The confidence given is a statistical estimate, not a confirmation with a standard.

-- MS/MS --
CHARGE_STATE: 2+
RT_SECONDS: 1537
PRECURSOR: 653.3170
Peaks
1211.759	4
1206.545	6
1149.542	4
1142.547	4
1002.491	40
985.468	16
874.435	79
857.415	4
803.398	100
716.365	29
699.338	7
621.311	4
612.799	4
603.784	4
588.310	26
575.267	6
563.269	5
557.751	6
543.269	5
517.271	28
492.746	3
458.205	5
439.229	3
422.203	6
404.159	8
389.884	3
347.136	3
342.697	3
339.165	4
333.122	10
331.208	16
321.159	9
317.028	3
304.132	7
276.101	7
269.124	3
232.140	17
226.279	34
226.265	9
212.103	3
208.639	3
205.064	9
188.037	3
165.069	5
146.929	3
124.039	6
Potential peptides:
- VGM(ox)QASQAGEVGR | very high
Modified residues: oxidation on M3; Formula: C51H88N18O20S; Calculated monoisotopic mass: 1304.6143 Da; Mass error: +3.9 ppm; Matched intensity: 79%; Bonds covered: 10 of 12; Protein: Mg-protoporphyrin IX chelatase (CHLRE_05g242000v5, A8I531); Protein positions: 648-660; Taxon: Chlamydomonas reinhardtii; Order not shown by the fragments: G9-E10, G12-R13
Peaks accounted for:
y2 232.140
y3 331.208
y5 517.271
y6 588.310
y7 716.365
y8 803.398
y9 874.435
y10 1002.491
y11 1149.542
y11++ 575.267
y12 1206.545
y12++ 603.784
b3 304.132
y7-NH3 699.338
y9-NH3 857.415
y10-NH3 985.468
y10-H2O++ 492.746
y11-CH4SO++ 543.269
y12-CH4SO 1142.547
b5-CH4SO 439.229
p-CH4SO++ 621.311
internal-GM(ox) 205.064
internal-M(ox)Q 276.101
internal-GM(ox)Q 333.122
internal-M(ox)QA 347.136
internal-GM(ox)QA 404.159

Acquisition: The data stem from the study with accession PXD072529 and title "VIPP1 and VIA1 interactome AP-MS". Species listed for the study: Synechocystis sp. PCC 6803 and Chlamydomonas reinhardtii. Sample conditions: extract: co-immunoprecipitation eluate, in-gel trypsin digest. Proteolysis was carried out with trypsin. Fragmentation was carried out by HCD.